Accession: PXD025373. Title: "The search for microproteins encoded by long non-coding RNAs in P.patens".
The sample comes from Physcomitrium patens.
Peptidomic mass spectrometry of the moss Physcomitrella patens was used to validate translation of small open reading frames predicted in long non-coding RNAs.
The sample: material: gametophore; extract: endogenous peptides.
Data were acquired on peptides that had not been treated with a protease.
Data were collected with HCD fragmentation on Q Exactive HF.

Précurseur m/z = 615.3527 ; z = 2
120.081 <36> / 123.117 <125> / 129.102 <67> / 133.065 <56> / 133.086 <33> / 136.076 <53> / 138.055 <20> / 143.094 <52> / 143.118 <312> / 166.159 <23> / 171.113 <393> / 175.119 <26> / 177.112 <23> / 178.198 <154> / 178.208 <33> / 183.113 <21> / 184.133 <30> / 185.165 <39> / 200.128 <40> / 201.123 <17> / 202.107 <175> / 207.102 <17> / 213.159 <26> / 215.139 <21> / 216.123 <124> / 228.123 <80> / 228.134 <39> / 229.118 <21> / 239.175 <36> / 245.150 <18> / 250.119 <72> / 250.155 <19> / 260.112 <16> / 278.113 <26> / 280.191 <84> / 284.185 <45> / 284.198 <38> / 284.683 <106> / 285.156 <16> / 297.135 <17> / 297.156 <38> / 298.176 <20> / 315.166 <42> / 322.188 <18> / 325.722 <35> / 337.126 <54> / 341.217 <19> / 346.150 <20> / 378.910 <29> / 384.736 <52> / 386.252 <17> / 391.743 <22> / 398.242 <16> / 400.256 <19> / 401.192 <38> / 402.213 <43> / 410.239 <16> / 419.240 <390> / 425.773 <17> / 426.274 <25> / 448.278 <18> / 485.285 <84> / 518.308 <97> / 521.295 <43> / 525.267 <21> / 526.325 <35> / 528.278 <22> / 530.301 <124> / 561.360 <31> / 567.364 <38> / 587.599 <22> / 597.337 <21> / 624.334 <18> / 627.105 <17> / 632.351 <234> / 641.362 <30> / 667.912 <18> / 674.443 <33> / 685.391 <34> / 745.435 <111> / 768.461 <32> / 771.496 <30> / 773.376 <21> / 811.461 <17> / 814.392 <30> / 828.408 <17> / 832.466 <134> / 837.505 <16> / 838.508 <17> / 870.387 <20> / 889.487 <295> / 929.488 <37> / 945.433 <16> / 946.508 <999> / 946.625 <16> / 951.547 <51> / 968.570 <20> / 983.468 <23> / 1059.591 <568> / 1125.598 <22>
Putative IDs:
1. AVLGGSLNVPFR | almost certain
Modifications: none; Theoretical neutral mass: 1228.6928 Da; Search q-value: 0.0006; Order not shown by the fragments: A1-V2
Assignments: y1 (175.119), y2 (322.188), y3 (419.240), y4 (518.308), y5 (632.351), y6 (745.435), y7 (832.466), y8 (889.487), y9 (946.508), y10 (1059.591), y10++ (530.301), b2 (171.113), b3 (284.198), b4 (341.217), b5 (398.242), b9 (811.461), y3-NH3 (402.213), y9-NH3 (929.488), y10-H2O++ (521.295), a2 (143.118), int SL-H2O (183.113), int VL-CO (185.165), int SL (201.123), int VL (213.159), int LN (228.134), int SLN-H2O (297.156), int SLN (315.166), imm. F (120.081)